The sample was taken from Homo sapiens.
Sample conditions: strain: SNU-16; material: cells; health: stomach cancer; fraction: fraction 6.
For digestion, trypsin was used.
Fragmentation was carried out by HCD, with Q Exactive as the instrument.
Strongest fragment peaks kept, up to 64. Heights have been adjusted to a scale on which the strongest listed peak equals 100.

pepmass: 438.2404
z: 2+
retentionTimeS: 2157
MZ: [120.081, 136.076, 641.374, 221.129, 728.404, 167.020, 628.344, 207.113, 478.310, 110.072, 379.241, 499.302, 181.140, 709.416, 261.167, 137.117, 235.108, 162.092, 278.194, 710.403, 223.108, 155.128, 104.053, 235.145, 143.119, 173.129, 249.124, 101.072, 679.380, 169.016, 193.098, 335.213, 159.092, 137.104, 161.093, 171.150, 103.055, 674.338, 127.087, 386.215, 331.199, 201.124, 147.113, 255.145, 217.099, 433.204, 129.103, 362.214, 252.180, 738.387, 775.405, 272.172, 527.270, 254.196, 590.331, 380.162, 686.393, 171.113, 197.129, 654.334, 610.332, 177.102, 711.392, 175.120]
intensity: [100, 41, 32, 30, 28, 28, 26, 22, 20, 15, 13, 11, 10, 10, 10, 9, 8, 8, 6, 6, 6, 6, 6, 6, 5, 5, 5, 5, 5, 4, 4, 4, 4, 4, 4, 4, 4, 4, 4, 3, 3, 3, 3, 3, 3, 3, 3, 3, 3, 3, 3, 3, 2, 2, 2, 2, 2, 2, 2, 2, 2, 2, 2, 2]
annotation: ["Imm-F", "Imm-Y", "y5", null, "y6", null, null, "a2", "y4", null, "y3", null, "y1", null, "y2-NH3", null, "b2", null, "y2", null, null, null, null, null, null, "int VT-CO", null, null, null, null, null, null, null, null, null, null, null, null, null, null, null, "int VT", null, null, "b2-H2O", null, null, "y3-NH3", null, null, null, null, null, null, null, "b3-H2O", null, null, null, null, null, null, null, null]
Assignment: FSYVTPR[Label:13C(6)]
Chance of being right: 0.99
Other contenders: none
Mods: a heavy SILAC label on R7; Theoretical neutral mass: 874.4644 Da; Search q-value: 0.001; Protein's organism: Homo sapiens; Order not fixed by the main ion series: none